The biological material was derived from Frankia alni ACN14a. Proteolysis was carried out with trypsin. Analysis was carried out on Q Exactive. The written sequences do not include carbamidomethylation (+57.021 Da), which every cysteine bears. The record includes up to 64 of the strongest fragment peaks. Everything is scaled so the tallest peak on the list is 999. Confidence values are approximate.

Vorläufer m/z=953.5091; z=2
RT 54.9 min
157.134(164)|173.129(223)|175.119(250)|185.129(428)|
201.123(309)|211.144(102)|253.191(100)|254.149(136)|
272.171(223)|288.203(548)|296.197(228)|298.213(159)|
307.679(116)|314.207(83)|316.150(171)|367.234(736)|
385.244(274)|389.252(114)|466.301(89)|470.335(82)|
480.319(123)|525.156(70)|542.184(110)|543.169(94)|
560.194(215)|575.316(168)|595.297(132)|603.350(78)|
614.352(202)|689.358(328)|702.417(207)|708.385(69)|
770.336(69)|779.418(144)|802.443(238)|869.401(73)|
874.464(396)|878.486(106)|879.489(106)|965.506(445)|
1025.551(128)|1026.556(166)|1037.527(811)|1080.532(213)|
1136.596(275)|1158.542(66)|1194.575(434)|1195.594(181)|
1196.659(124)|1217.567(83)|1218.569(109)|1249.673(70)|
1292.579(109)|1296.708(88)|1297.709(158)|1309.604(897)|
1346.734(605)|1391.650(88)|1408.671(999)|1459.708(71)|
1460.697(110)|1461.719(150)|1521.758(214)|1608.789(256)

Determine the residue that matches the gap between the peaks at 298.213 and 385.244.
The two peaks differ by 87.031; this matches serine (S), residue mass 87.032.

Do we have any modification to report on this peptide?
Modifications to report: none.

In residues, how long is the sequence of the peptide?
The peptide has 17 residues.

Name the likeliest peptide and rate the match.
LALSIVDNDYINGETIR (90%)

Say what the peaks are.
157.13: a2+; 173.13: internal LS-CO; 175.12: y1+; 185.13: b2+; 201.12: internal LS; 288.20: y2+; 296.20: internal LSI-H2O; 298.21: b3+; 314.21: internal LSI; 367.23: b4-H2O+; 385.24: b4+; 389.25: y3+; 480.32: b5-H2O+; 575.32: y5+; 689.36: y6+; 802.44: y7+; 965.51: y8+; 1080.53: y9+; 1194.58: y10+; 1292.58: y11-NH3+; 1309.60: y11+; 1391.65: y12-NH3+; 1408.67: y12+; 1521.76: y13+; 1608.79: y14+

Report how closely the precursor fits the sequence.
m/z (calc) = 953.4995; error = +10.1 ppm.

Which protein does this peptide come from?
3-hydroxyacyl-CoA dehydrogenase (FRAAL3974, Q0RIQ1), residues 209 to 225.

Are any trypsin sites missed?
Zero missed sites.

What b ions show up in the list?
b2, b3 and b4.